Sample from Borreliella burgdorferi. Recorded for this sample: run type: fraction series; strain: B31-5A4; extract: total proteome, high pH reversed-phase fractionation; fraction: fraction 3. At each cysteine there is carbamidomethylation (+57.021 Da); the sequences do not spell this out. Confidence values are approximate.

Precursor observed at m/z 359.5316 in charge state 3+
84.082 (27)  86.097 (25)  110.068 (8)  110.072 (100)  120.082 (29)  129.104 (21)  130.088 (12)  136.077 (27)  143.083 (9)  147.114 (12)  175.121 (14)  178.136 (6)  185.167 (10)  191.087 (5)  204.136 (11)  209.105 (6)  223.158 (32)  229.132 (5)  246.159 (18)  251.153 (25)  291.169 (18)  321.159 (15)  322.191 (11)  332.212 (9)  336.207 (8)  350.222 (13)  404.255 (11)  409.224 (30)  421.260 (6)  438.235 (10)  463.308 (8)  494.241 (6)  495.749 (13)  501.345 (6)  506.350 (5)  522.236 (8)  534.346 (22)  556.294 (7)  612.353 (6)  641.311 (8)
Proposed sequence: NRIW(ox)SISGK (confidence 99%)
Formula: C47H77N15O14
Theoretical neutral mass: 1075.5774 Da
Precursor mass error: -4.1 ppm
Backbone bonds with an ion: 4 of 8
Precursor neutral mass: 1075.573 Da
Fragment annotation: imm K-NH3 at 84.08 | imm L/I at 86.10 | y1-H2O at 129.10 | y1-NH3 at 130.09 | y1 at 147.11 | y2 at 204.14 | y3 at 291.17 | y4 at 404.26